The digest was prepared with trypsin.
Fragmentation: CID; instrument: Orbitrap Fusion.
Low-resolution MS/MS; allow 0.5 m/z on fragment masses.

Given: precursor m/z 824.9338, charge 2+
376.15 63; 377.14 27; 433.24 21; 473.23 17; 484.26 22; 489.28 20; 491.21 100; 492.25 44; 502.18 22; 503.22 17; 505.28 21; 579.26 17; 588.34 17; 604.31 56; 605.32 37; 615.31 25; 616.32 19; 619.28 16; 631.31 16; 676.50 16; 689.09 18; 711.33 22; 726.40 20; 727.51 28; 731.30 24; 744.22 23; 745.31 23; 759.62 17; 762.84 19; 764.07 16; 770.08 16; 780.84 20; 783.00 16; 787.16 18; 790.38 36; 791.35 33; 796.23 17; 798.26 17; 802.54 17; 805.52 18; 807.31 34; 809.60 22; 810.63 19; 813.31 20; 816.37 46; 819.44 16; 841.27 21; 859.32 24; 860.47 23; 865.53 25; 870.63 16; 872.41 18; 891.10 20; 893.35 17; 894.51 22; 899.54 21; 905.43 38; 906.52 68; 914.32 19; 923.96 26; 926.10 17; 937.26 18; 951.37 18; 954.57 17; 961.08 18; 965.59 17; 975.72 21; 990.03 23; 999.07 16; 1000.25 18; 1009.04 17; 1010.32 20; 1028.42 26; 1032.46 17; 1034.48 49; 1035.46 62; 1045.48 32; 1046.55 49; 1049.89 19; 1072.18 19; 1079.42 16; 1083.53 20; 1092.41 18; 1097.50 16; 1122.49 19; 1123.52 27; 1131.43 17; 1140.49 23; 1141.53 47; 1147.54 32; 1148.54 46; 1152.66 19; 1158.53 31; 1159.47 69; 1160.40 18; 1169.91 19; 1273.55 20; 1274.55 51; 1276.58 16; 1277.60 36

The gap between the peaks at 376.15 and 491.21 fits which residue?
The gap equals 115.06 and corresponds to aspartate (D), which has a residue mass of 115.03.

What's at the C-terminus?
Lysine, K.

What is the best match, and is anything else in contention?
STLAEIEDWLDK(+229.16) (99%)

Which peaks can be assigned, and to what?
376.15 [y1+], 491.21 [y2+], 604.31 [y3+], 790.38 [y4+], 905.43 [y5+], 1034.48 [y6+], 1147.54 [y7+], 1276.58 [y8+], 502.18 [b5+], 615.31 [b6+], 744.22 [b7+], 859.32 [b8+], 1045.48 [b9+], 1158.53 [b10+], 1273.55 [b11+], 473.23 [y2-H2O+], 484.26 [b5-H2O+], 1140.49 [b10-H2O+], 492.25 [y2+ isotope]

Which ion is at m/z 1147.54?
m/z 1147.54 is y7+: the last 7 residues (IEDWLDK), charge 1+.

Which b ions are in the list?
b5, b6, b7, b8, b9, b10 and b11.

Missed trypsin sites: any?
Missed sites: 0.